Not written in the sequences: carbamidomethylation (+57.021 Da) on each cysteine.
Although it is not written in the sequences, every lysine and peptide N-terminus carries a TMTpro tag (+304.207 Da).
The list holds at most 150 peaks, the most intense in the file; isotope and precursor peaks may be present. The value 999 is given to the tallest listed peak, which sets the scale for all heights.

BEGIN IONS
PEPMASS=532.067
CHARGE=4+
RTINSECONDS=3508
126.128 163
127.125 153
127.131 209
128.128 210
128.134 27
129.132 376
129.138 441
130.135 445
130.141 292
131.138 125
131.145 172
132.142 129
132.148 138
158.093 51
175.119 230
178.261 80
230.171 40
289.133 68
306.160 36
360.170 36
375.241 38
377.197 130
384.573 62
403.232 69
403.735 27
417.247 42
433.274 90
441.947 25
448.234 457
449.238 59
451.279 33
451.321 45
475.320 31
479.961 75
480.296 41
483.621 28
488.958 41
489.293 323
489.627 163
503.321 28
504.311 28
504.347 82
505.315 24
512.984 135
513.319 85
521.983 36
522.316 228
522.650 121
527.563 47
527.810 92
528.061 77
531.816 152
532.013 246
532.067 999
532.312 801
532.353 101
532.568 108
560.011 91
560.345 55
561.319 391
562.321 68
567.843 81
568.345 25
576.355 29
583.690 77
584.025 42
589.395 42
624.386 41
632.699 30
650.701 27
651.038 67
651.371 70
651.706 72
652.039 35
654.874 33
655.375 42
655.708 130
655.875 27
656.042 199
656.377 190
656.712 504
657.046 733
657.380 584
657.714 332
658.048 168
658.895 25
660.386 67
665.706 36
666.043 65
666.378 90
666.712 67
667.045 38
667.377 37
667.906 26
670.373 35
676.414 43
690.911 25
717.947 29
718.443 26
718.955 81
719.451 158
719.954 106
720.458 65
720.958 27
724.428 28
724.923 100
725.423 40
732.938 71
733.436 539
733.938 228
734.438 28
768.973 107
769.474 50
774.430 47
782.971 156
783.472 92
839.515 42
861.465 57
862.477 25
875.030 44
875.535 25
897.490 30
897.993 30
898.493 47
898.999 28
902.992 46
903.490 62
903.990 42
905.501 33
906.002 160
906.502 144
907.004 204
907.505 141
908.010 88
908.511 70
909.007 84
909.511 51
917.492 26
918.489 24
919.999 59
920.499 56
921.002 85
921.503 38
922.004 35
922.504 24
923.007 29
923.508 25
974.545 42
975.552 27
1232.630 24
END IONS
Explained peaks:
ion	m/z
reporter ion	126.128
reporter ion	127.125
reporter ion	127.131
reporter ion	128.128
reporter ion	128.134
reporter ion	129.132
reporter ion	129.138
reporter ion	130.135
reporter ion	130.141
reporter ion	131.138
reporter ion	131.145
reporter ion	132.142
reporter ion	132.148
y1-NH3	158.093
y1	175.119
y2-NH3	289.133
y2	306.160
y3-NH3	360.170
y3	377.197
b4^3+	384.573
y4	448.234
y4 M+1	449.238
b6^3+	451.279
b7^3+	489.293
b7^3+ M+1	489.627
b3-NH3^2+	503.321
b8^3+	522.316
b8^3+ M+1	522.650
p-H2O^4+	527.563
p-NH3^4+	527.810
p-NH3^4+ M+1	528.061
p^4+	532.067
b9^3+	560.011
b9^3+ M+1	560.345
y5	561.319
y5 M+1	562.321
b4-NH3^2+	567.843
b4-NH3^2+ M+1	568.345
b4^2+	576.355
b10^3+	583.690
b10^3+ M+1	584.025
b5-NH3^2+	624.386
y6	660.386
b6-NH3^2+	667.906
b6^2+	676.414
b7-H2O^2+	724.428
b7-NH3^2+	724.923
b7-NH3^2+ M+1	725.423
b7^2+	733.436
b7^2+ M+1	733.938
b7^2+ M+2	734.438
y7	774.430
b8^2+	782.971
b8^2+ M+1	783.472
b9^2+	839.515
y8	861.465
b10^2+	875.030
b10^2+ M+1	875.535
y9	974.545
y9 M+1	975.552
y11	1232.630
Hits:
  KREELSNVLAAMR, probability 0.99
Modifications: only the fixed ones
Theoretical neutral mass: 2124.2334 Da
Backbone bonds with an ion: 10 of 12
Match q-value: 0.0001
Protein's organism: Mus musculus
Order not shown by the fragments: K1-R2

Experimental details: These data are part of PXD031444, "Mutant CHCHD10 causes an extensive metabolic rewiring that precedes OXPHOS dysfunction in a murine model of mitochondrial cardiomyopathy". The sample was taken from Mus musculus. Conditions of this sample: material: heart. The protein sample was treated with trypsin for digestion. Setup: Orbitrap Fusion Lumos, HCD.